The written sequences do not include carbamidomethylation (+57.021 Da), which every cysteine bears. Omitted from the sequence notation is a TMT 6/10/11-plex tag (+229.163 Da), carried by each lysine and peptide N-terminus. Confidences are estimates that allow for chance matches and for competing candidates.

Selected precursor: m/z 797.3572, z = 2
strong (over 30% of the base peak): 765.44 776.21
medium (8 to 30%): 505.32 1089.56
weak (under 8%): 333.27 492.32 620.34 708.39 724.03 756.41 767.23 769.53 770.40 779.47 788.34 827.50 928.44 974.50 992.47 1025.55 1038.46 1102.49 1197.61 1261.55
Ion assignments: [(333.27, "y3 +SAR"), (505.32, "y5 +GD"), (620.34, "y6 +N[+0.9840]"), (1102.49, "y10"), (492.32, "b2 +FD"), (827.50, "b5 +STF"), (974.50, "b6 +M[+15.9949]"), (1089.56, "b7 +N[+0.9840]"), (1261.55, "b9 +GD"), (788.34, "parent-H2O++")]
Potential peptides: {"FDSTFM[+15.9949]N[+0.9840]GDSAR": "90%"}
Modifications: oxidation on M6 and deamidation on N7
Matched intensity: 26%
Backbone bonds with an ion: 5 of 11
Organism: Homo sapiens
Order not fixed by the main ion series: F1-D2, S3-F5, G8-D9, S10-R12

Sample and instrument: organism=Homo sapiens. Conditions of this sample: run type: fraction series; strain: Jurkat; material: cells; health: T-cell acute lymphoblastic leukemia cell line; time: 4 hours; tmt channels: vehicle (DMSO) x3, ALV1 1 µM, ALV2 1 µM; fraction: 17. The protease used was trypsin. MS/MS on Orbitrap Fusion Lumos, fragmentation by CID. Expect fragment mass errors of up to 0.5 m/z.